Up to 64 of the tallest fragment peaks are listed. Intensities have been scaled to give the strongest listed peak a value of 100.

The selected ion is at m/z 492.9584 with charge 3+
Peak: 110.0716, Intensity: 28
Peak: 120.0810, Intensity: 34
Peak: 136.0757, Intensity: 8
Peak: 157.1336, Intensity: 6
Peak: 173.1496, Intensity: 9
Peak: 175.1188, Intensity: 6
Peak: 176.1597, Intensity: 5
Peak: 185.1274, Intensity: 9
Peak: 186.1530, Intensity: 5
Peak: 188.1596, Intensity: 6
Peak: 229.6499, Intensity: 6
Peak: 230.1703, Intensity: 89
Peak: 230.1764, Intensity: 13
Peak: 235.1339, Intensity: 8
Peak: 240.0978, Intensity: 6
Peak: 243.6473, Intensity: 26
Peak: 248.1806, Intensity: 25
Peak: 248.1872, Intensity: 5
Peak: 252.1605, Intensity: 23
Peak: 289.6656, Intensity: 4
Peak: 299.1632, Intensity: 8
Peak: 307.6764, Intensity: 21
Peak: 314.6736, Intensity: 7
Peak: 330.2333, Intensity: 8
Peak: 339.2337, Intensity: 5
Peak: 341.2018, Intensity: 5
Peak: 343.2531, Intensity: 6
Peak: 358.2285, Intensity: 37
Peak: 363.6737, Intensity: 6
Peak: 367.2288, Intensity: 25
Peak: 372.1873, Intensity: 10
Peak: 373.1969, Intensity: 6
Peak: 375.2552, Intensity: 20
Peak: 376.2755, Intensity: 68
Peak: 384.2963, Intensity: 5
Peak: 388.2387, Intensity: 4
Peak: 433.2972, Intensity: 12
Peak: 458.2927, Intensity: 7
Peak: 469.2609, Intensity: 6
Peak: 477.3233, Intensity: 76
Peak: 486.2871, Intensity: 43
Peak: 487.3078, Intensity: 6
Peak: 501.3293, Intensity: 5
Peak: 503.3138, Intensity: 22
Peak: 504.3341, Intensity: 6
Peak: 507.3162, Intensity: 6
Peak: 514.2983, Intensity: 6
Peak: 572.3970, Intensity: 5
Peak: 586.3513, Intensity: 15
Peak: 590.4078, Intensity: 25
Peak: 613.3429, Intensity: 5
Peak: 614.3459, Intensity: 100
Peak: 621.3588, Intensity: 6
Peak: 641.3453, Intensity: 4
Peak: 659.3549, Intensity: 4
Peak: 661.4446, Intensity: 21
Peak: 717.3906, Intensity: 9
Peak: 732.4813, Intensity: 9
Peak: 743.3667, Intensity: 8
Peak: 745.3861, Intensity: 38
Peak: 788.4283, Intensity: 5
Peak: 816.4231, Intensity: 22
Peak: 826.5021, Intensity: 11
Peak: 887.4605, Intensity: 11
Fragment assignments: 157.13 -> internal AL-CO, 185.13 -> internal AL, 230.17 -> tag ion, 330.23 -> a1, 358.23 -> b1, 376.28 -> y1, 458.29 -> a2, 469.26 -> b2-NH3, 477.32 -> y2, 486.29 -> b2, 572.40 -> y3-H2O, 586.35 -> a3, 590.41 -> y3, 614.35 -> b3, 661.44 -> y4, 717.39 -> a4, 732.48 -> y5, 745.39 -> b4, 788.43 -> a5, 816.42 -> b5, 887.46 -> b6
Assignment: [+229.1629]-QQQMAALTK[+229.1629]
Match probability: 0.99
Molecular formula: C58[13C]8H115N15[15N]2O18S; Precursor error: -0.1 ppm; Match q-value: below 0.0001; Neutral mass: 1475.853 Da; Residues whose order the peaks leave open: none

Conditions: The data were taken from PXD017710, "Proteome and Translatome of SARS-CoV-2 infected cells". The specimen is from Homo sapiens. The sample: run type: fraction series; material: cells; fraction: 6. Protease: trypsin. Fragmentation was carried out by HCD, with Q Exactive HF as the instrument.